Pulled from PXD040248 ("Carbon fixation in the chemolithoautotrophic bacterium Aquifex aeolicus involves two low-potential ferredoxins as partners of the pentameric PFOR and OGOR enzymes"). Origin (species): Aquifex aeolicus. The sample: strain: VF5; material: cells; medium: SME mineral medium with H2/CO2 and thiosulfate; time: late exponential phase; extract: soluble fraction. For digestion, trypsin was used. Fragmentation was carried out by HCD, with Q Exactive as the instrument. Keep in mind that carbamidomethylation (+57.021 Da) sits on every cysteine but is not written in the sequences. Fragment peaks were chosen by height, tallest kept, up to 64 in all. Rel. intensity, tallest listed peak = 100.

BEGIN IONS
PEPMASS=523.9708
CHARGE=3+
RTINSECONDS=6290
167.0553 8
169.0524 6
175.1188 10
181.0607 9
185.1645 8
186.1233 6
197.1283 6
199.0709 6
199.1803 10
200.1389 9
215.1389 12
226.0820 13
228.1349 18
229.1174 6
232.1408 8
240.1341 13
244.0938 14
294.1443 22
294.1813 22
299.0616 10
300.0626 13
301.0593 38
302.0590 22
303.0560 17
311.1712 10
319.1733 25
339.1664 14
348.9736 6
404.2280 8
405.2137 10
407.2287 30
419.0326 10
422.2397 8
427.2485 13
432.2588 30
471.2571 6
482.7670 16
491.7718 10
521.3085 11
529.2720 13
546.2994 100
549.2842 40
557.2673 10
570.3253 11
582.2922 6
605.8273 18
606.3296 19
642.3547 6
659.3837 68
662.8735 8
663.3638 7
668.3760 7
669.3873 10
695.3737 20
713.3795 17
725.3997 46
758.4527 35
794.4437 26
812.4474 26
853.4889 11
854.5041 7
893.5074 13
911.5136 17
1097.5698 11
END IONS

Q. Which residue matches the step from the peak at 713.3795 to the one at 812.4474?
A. Gap: 99.0679 | Match: valine (V) | Residue mass: 99.0684

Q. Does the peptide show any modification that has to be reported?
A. Nope.

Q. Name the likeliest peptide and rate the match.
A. ELGKDGIVVINLSGR
Match probability: 0.90
Alternative assignments: EIGKDGIVVINLSGR (confidence 0.10)

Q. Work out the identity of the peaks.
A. 175.1188 = y1, 186.1233 = GK internal, 200.1389 = IN-CO internal, 215.1389 = a2, 228.1349 = IN internal, 232.1408 = y2, 319.1733 = y3, 432.2588 = y4, 529.2720 = y5-NH3, 546.2994 = y5, 582.2922 = b6-H2O, 642.3547 = y6-NH3, 659.3837 = y6, 695.3737 = b7-H2O, 713.3795 = b7, 758.4527 = y7, 794.4437 = b8-H2O, 812.4474 = b8, 893.5074 = b9-H2O, 911.5136 = b9
Probably mixed in: ENLIDEKGFVQFK (3+), giving 244.0938 = b2, 294.1813 = y2, 422.2397 = y3, 521.3085 = y4, 668.3760 = y5, 725.3997 = y6, 853.4889 = y7, 1097.5698 = y9